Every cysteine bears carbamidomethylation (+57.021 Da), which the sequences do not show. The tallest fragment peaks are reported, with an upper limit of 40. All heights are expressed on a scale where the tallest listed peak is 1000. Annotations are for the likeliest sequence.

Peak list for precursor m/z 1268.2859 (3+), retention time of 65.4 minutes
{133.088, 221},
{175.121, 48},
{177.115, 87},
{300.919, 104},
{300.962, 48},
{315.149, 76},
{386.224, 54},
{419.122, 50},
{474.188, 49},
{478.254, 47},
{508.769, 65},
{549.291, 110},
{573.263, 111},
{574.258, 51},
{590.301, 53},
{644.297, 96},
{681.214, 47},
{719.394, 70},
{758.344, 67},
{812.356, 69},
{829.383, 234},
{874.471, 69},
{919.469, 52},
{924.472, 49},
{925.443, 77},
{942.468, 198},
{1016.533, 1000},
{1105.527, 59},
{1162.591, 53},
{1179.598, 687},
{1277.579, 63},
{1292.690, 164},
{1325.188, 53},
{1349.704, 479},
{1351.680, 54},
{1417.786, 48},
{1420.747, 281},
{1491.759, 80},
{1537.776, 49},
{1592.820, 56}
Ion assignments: 175.121 is y1, 478.254 is y4, 549.291 is y5, 719.394 is y7, 919.469 is y9, 1016.533 is y10, 508.769 is y10++, 1179.598 is y11, 590.301 is y11++, 1292.690 is y12, 1349.704 is y13, 1420.747 is y14, 1491.759 is y15, 1592.820 is y16, 474.188 is b5, 573.263 is b6, 644.297 is b7, 758.344 is b8, 829.383 is b9, 942.468 is b10, 1105.527 is b11, 1277.579 is b13, 924.472 is y19-H2O++, 812.356 is b9-NH3, 925.443 is b10-NH3
Best match: AEASDVANAIYDGTDAIM[Oxidation]LSGETAAGLYPAEAVATMAR
Chance of being right: 99%
Modifications: oxidation on M18; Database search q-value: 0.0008; From protein: Pyruvate kinase (pyk, A0A1D2LXA8); Species: Brochothrix thermosphacta; Observed mass: 3801.836 Da

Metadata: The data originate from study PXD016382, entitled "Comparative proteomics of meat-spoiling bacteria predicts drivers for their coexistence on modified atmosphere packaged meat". Protease: trypsin. Instrument: Q Exactive HF-X, HCD.